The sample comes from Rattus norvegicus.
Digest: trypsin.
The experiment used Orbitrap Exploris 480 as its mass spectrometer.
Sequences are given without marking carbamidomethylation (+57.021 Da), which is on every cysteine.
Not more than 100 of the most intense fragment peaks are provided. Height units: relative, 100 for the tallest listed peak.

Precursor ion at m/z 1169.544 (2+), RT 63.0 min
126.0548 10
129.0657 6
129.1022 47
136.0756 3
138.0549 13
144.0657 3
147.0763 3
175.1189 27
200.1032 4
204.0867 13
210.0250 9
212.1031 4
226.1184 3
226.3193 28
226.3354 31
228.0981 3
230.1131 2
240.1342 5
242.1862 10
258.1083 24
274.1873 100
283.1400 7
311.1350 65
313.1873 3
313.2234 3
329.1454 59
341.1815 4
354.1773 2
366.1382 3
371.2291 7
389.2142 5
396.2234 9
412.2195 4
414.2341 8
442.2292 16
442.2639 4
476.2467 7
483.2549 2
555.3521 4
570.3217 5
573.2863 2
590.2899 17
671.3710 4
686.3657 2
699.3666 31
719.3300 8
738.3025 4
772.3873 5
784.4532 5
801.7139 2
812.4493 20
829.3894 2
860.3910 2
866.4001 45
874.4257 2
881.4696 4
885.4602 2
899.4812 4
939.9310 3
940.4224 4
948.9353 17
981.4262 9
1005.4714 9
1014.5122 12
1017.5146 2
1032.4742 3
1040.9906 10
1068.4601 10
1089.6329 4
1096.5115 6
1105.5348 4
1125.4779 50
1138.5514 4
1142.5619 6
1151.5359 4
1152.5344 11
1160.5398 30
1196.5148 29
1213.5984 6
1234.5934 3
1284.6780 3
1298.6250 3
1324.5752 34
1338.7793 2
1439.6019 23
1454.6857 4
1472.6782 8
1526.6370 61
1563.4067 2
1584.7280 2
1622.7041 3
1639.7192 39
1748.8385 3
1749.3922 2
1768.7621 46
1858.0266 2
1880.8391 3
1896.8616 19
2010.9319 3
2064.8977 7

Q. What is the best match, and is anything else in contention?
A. EQALKELSDQAGSDFENSDVR
Confidence in the match: 0.99

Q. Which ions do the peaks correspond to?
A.
AG internal 129.0657
y1 175.1189
QA internal 200.1032
a2 230.1131
LK internal 242.1862
b2 258.1083
y2 274.1873
b3-18 311.1350
QAL internal 313.1873
ALK internal 313.2234
b3 329.1454
LKE internal 371.2291
y3 389.2142
a4 414.2341
b4 442.2292
ALKE internal 442.2639
y4 476.2467
b5 570.3217
y5 590.2899
a6 671.3710
b6 699.3666
y6 719.3300
a7 784.4532
b7 812.4493
y7 866.4001
b8-18 881.4696
b8 899.4812
y17-18^2+ 939.9310
y17-17^2+ 940.4224
y17^2+ 948.9353
y8 981.4262
y18^2+ 1005.4714
b9 1014.5122
y19-17^2+ 1032.4742
y19^2+ 1040.9906
y9 1068.4601
y20-17^2+ 1096.5115
y10 1125.4779
b10 1142.5619
precursor-18^2+ 1160.5398
y11 1196.5148
b11 1213.5984
y12 1324.5752
y13 1439.6019
b14-18 1454.6857
b14 1472.6782
y14 1526.6370
y15-17 1622.7041
y15 1639.7192
y16 1768.7621
y17 1896.8616
b19 2064.8977

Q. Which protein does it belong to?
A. Heat shock 70 kDa protein 12A (Hspa12a, A0A8I6A691), residues 194 to 214; the same sequence is also encoded elsewhere (other genes: 1).